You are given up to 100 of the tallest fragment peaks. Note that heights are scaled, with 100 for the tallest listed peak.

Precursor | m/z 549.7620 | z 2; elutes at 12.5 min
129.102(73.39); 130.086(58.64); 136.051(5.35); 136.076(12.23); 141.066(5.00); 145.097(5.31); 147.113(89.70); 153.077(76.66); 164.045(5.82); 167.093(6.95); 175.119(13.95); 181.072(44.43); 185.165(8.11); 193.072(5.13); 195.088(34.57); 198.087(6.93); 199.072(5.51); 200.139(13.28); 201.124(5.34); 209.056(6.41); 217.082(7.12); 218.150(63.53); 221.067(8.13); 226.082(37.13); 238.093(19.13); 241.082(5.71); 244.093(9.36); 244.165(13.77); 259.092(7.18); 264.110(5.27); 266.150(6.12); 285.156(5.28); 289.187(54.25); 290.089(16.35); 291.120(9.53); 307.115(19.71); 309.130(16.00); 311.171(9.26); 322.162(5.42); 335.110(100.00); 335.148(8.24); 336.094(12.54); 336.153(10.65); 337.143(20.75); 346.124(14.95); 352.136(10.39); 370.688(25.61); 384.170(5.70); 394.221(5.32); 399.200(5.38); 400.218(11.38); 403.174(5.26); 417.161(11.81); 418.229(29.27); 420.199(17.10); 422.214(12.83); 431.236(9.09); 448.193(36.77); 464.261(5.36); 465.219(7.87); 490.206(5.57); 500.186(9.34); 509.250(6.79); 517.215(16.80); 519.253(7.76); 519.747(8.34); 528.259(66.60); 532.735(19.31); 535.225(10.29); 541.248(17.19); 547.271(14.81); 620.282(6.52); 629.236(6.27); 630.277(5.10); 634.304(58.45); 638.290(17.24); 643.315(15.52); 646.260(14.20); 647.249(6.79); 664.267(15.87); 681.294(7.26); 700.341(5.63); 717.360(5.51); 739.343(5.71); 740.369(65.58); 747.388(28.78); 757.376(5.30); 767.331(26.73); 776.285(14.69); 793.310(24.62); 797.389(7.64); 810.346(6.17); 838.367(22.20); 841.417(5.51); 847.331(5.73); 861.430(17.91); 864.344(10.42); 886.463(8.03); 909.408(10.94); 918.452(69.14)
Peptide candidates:
1. [Carbamyl]-HGNLSEEAAK - secure, 99%
Elemental formula: C44H71N15O18 | Theoretical neutral mass: 1097.5102 Da | Bonds covered: 9 of 9 | Protein match: Oxygen-dependent coproporphyrinogen-III oxidase, mitochondrial (CPOX, P36551) | Protein positions: 211-220 | Observed mass: 1097.509 Da
Marked peaks: 129.102 y1-18, 130.086 y1-17, 147.113 y1, 153.077 a1, 181.072 b1, 199.072 SE-18 internal, 200.139 y2-18, 201.124 y2-17, 217.082 SE internal, 218.150 y2, 238.093 b2, 241.082 EE-18 internal, 259.092 EE internal, 285.156 GNL internal, 289.187 y3, 335.110 b3-17, 346.124 SEE internal, 352.136 b3, 400.218 y4-18, 417.161 SEEA internal, 418.229 y4, 422.214 y8-18^2+, 448.193 b4-17, 465.219 b4, 535.225 b5-17, 541.248 parent-17^2+, 547.271 y5, 634.304 y6, 664.267 b6-17, 681.294 b6, 747.388 y7, 793.310 b7-17, 861.430 y8, 864.344 b8-17, 918.452 y9

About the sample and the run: Sample origin: Homo sapiens. Sample conditions: clinical group: histologically normal; time: adult; material: monocytes; extract: basic reversed-phase peptide fractionation; method: basic reversed-phase fractionation, LTQ Orbitrap Elite; fraction: 05. Fragmentation = HCD.